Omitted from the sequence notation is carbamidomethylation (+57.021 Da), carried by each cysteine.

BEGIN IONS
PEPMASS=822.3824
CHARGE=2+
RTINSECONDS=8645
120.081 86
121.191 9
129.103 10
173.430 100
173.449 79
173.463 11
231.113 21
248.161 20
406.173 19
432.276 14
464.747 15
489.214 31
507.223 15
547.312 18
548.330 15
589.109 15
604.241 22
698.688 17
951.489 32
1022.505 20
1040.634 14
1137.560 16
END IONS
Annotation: 120.08 Imm-F; 129.10 y1-18; 231.11 a2; 248.16 y2; 406.17 b3; 432.28 y4; 489.21 b4-18; 507.22 b4; 547.31 y5; 604.24 b5-18; 951.49 y8; 1022.51 y9; 1137.56 y10
Interpretation: [Gln->pyro-Glu]-QFFTDAEFQDALTK
Chance of being right: 0.99
Elemental formula: C76H106N16O25 | Matched intensity: 54% | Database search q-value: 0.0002 | Organism: Mus musculus | Measured neutral mass: 1642.750 Da | Order not fixed by the main ion series: Q1-F3, E7-Q9, A11-L12, T13-K14

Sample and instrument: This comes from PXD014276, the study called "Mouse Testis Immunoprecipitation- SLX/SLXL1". Source organism: Mus musculus. Experimental condition: material: testis lysate; treatment: SLX/SLXL1 antibody immunoprecipitation. Proteins were cut into peptides with trypsin. Precursors were fragmented using HCD.